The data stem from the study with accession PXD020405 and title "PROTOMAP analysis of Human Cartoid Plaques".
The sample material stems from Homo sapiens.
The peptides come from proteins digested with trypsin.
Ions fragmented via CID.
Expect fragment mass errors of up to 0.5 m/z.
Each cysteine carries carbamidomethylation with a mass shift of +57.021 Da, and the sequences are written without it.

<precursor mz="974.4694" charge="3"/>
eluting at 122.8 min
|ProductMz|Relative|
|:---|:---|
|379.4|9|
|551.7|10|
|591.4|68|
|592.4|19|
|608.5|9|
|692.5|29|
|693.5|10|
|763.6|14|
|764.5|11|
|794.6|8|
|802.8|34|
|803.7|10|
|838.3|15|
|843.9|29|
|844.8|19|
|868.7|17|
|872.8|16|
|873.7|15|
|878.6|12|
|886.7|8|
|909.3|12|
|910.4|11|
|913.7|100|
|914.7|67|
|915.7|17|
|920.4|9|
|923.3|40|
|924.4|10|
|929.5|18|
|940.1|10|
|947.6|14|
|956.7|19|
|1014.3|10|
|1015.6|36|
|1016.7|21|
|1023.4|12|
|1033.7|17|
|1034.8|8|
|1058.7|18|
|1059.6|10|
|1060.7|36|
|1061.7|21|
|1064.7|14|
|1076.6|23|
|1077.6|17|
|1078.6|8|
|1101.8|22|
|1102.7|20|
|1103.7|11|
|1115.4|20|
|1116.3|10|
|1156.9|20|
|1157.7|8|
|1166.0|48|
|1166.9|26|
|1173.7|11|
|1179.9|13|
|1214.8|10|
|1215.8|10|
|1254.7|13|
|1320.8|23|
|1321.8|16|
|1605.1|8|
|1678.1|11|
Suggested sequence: TISATATTEAEPEVDN(+0.98)LLVSDATPDGFR [80%]
Peak identities:
| m/z | ion |
|---|---|
| 379.4 | y(3) |
| 591.4 | y(5) |
| 692.5 | y(6) |
| 763.6 | y(7) |
| 878.6 | y(8) |
| 1064.7 | y(10) |
| 923.3 | y(17)²⁺ |
| 947.6 | b(10) |
| 1076.6 | b(11) |
| 1173.7 | b(12) |
| 1166.0 | b(23)²⁺ |
| 1214.8 | b(24)²⁺ |
| 1215.8 | y(23)-H2O²⁺ |
| 1058.7 | b(11)-H2O |
| 929.5 | b(18)²⁺ or b(10)-H2O |
| 592.4 | y(5) M+1 |
| 693.5 | y(6) M+1 |
| 1059.6 | b(11)-H2O M+1 |
| 1077.6 | b(11) M+1 |